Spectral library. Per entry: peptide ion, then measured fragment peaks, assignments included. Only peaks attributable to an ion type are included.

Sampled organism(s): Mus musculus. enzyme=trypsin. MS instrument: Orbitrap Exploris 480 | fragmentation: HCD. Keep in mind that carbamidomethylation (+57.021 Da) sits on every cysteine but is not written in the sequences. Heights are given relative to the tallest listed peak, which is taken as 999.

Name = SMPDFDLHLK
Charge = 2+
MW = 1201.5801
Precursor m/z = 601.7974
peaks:
110.072 126 H immonium
120.081 191 F immonium
129.102 210 y1-H2O
130.086 69 y1-NH3
147.113 162 y1
185.093 82 internal-PD-CO
191.085 486 a2
201.124 79 internal-DL-CO
213.087 184 internal-PD
219.080 89 b2
229.120 45 internal-DL
260.199 62 y2
360.157 88 internal-PDF
397.256 101 y3
483.756 60 y8-H2O^2
492.761 999 y8^2
510.344 80 y4
725.325 158 internal-PDFDLH
772.438 261 y6
887.467 305 y7
984.518 569 y8
Certainty: 0.99

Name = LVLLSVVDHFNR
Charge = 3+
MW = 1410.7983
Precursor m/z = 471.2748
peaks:
175.121 84 y1
185.165 999 a2
213.160 522 b2
394.195 187 y6^2
436.233 92 y3
487.246 342 y8^2
543.786 254 y9^2
573.288 257 y4
600.330 365 y10^2
610.835 83 b11-NH3^2
611.342 86 b11-NH3^2 iso1
688.318 271 y5
787.386 370 y6
886.446 92 y7
973.482 543 y8
1086.583 83 y9
Certainty: 0.99